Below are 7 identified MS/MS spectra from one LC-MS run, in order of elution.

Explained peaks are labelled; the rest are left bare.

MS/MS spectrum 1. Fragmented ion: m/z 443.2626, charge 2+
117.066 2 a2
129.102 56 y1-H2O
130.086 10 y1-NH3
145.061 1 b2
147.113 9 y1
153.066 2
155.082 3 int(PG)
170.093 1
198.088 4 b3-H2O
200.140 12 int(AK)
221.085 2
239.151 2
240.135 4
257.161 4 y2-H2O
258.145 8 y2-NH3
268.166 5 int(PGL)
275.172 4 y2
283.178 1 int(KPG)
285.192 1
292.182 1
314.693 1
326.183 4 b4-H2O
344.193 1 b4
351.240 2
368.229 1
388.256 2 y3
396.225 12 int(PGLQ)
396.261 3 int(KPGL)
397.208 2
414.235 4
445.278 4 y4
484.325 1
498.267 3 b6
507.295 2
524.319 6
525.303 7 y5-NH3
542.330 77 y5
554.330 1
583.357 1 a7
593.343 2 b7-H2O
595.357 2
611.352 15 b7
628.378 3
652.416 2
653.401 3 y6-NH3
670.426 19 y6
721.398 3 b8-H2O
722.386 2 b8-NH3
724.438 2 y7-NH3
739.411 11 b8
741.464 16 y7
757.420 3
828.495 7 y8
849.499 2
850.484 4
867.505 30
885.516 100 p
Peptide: GSAKPGLQK
Certainty: confident
Modified residues: none | Molecular formula: C38H68N12O12 | Explained intensity: 84% | Protein: Carbonic anhydrase 2 (CA2, P00918)

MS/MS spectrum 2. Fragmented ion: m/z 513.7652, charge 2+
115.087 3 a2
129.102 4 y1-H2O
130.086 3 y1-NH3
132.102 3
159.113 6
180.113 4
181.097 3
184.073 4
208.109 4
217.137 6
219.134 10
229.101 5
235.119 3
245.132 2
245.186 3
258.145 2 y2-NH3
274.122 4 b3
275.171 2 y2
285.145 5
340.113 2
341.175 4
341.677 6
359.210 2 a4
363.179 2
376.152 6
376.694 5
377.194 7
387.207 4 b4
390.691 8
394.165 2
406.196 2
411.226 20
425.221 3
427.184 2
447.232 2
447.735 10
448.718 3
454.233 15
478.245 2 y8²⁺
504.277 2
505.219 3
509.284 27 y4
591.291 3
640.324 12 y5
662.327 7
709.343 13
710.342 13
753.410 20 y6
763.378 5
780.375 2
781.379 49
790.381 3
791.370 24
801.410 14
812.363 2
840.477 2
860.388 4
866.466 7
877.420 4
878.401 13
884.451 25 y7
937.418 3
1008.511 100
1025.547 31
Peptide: AAMLMPHQK
Certainty: confident
Modified residues: none | Molecular formula: C44H75N13O11S2 | Explained intensity: 19% | Protein: COP9 signalosome complex subunit 4 (COPS4, Q9BT78)

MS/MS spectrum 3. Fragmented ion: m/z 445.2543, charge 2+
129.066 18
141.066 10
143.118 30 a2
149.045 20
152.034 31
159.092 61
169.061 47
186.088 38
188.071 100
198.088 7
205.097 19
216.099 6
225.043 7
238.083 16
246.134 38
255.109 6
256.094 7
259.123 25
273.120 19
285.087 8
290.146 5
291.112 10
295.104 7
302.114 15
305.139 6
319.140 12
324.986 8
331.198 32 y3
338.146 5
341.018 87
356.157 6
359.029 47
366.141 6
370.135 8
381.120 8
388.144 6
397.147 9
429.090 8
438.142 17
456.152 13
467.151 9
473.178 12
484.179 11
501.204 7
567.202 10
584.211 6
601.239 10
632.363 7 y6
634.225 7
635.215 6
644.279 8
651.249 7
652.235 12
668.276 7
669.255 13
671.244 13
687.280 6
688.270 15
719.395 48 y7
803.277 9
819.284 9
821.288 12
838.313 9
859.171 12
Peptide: GISSTLPSK
Certainty: fairly confident
Modified residues: none | Molecular formula: C38H68N10O14 | Explained intensity: 11% | Protein: Leucine zipper protein 1 (LUZP1, Q86V48)

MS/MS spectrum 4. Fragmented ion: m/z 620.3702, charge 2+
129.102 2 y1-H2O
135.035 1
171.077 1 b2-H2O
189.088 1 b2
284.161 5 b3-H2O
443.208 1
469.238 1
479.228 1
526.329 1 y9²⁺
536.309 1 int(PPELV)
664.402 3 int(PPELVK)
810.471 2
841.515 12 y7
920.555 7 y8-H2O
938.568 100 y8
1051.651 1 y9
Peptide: STIPPELVKQK
Certainty: fairly confident
Modified residues: none | Molecular formula: C56H98N14O17 | Explained intensity: 96% | Protein: Serine/threonine-protein kinase RIO2 (RIOK2, Q9BVS4)

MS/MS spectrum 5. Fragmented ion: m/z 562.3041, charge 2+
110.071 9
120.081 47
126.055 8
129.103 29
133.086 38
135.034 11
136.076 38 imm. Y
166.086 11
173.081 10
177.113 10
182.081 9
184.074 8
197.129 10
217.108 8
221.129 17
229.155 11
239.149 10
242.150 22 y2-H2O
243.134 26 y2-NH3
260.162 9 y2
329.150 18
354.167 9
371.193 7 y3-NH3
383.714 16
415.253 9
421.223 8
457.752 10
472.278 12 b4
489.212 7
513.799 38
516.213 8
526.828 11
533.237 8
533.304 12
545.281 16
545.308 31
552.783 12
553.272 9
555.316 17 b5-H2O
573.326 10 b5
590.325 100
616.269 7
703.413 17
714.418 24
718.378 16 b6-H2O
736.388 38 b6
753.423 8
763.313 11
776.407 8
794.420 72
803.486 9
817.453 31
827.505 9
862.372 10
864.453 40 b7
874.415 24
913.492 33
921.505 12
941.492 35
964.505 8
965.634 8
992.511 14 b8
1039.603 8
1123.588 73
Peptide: KTLETYQQL
Certainty: confident
Modified residues: none | Molecular formula: C50H82N12O17 | Explained intensity: 21% | Protein: Ras GTPase-activating-like protein IQGAP2 (IQGAP2, Q13576)

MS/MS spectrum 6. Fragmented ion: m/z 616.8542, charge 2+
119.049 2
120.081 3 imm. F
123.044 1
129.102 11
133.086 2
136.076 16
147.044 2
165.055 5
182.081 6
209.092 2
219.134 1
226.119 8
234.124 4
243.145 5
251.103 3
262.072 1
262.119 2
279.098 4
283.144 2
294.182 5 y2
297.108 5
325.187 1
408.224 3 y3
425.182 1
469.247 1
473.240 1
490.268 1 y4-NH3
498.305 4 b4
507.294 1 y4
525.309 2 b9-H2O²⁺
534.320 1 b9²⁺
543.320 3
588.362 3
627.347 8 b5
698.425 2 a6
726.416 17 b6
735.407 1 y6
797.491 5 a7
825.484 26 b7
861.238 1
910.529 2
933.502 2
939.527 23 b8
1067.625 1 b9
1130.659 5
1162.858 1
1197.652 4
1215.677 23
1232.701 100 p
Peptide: RIIDEVVNKF
Certainty: confident
Modified residues: none | Molecular formula: C56H93N15O16 | Explained intensity: 61% | Protein: BAG family molecular chaperone regulator 2 (BAG2, O95816)

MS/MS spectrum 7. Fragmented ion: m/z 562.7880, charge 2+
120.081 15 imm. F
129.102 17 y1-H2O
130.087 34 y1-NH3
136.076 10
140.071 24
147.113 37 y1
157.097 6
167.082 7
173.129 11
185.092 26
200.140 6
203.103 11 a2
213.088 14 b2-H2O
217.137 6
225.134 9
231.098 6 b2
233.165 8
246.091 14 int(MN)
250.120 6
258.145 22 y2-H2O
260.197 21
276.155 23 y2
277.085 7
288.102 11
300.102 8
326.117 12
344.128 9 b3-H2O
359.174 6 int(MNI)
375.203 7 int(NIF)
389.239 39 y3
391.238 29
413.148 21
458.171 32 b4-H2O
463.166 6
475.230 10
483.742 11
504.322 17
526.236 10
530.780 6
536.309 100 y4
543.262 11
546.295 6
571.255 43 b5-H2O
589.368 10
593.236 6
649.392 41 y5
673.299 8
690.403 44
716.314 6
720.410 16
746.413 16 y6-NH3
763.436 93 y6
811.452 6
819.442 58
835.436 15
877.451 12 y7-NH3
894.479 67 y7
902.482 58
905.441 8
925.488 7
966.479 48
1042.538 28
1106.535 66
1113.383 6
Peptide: ETMNIFLEK
Certainty: confident
Modified residues: none | Molecular formula: C50H81N11O16S | Explained intensity: 49% | Protein: TATA-binding protein-associated factor 172 (BTAF1, O14981)
Further peaks fit a co-eluting peptide: GTMDMSITRL, charge 2, m/z 562.78; its peaks: y5 at 589.368, y6 at 720.410, y7 at 835.436, y8 at 966.479

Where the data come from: The material is from Homo sapiens. Recorded for this sample: material: primary tumor tissue (colon); clinical group: gastrointestinal stromal tumor; extract: HLA class I peptides (W6/32 immunoprecipitation). The peptides were measured without protease digestion. Run on Orbitrap Ascend.